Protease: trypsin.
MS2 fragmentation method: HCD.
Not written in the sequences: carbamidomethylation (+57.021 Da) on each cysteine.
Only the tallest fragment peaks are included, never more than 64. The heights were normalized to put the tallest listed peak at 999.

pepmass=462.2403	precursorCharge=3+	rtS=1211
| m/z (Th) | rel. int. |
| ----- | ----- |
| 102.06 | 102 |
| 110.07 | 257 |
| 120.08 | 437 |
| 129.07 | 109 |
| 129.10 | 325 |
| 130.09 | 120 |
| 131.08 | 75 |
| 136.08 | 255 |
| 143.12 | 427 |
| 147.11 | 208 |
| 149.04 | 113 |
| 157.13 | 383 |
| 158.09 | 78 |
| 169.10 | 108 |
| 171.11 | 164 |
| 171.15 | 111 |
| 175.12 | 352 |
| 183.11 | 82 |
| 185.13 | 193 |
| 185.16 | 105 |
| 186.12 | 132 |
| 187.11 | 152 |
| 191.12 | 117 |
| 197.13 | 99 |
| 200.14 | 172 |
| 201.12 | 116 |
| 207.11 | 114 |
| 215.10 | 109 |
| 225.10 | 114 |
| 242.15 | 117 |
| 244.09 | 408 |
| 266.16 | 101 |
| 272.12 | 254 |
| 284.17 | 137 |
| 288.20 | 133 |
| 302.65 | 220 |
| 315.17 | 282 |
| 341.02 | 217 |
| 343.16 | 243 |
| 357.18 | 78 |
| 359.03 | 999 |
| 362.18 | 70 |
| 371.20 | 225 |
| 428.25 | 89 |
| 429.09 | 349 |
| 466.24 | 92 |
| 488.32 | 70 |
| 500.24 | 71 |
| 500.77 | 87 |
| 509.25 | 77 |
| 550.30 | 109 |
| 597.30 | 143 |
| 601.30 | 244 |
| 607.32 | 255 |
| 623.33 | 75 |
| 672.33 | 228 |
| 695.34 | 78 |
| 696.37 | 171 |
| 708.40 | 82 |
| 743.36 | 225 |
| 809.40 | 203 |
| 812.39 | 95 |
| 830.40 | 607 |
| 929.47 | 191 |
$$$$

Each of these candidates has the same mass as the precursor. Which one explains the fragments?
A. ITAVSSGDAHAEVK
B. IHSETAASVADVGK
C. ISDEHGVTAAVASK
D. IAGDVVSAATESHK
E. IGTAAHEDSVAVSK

D
Matching the b and y ions to the spectrum gives 1 for A, 1 for B, 2 for C, 12 for D and 2 for E.

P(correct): 99%
Interpreted peaks: immonium E at 102.06; immonium H at 110.07; y_1-18 at 129.10; y_1-17 at 130.09; y_1 at 147.11; a_2 at 157.13; b_2 at 185.13; b_3 at 242.15; internal-AGD at 244.09; y_2-18 at 266.16; internal-GDV at 272.12; y_2 at 284.17; internal-AGDV at 343.16; b_4 at 357.18; y_3 at 371.20; y_4 at 500.24; y_5 at 601.30; y_6 at 672.33; y_7 at 743.36; y_8-18 at 812.39; y_8 at 830.40; y_9 at 929.47